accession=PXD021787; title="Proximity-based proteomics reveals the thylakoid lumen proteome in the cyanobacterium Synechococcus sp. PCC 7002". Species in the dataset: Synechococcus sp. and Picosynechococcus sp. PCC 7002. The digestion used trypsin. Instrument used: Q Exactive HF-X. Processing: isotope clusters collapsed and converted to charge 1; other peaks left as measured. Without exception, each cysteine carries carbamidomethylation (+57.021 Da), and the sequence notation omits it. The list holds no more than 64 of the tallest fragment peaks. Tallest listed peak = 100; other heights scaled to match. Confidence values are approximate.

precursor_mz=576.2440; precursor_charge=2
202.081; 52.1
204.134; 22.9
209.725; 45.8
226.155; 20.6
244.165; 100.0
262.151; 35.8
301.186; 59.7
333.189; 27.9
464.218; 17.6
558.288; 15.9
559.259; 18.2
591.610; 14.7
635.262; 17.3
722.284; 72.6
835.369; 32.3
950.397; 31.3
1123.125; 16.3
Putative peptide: NSDISEDESR (prob. 99%)
Mods: none
Chemical formula: C43H70N14O23
Intensity explained: 40%
Bonds covered: 5 of 9
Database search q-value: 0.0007
Protein: Ribosome-recycling factor (frr, B1XJ13)
Order taken from the database: N1-S2, E6-E8, S9-R10
Assigned peaks:
202.081,b2
262.151,y2
635.262,y5
722.284,y6
835.369,y7
950.397,y8